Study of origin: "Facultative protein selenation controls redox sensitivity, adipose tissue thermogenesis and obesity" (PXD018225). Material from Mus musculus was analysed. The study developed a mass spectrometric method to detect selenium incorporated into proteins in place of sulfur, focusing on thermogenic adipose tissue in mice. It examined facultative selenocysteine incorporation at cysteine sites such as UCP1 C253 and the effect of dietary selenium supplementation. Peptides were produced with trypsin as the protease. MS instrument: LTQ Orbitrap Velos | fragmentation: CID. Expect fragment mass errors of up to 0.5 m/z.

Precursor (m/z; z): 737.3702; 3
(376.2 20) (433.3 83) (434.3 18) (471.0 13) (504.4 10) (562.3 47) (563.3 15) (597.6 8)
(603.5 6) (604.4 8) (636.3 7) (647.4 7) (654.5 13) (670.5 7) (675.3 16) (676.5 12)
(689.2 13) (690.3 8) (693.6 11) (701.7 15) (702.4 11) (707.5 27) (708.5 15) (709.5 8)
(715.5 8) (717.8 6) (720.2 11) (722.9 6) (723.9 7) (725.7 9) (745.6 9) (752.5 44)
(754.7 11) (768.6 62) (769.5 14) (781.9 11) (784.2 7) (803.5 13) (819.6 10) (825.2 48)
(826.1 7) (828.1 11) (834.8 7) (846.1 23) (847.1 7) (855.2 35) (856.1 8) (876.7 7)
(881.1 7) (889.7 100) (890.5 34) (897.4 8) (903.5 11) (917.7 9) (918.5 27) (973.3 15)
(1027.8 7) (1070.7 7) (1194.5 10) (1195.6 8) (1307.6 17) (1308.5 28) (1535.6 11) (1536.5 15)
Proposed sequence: C[Nethylmaleimide]GIIHPGEDFLC[Nethylmaleimide]LEGK[TMT6plex] [0.50] / C[Nethylmaleimide]GILHPGEDFLC[Nethylmaleimide]LEGK[TMT6plex] [0.50]
Observed mass: 2209.089 Da
Ions assigned (best match):
ion	m/z
y_1	376.2
y_2	433.3
y_3	562.3
y_4	675.3
y_5	903.5
y_11++	781.9
b_7	803.5
b_10	1194.5
b_11	1307.6
b_11++	654.5
b_12	1535.6
b_12++	768.6
b_13++	825.2
b_14++	889.7
y_10-H2O++	723.9
y_13-H2O++	897.4
y_2 M+1	434.3
y_3 M+1	563.3
b_10 M+1	1195.6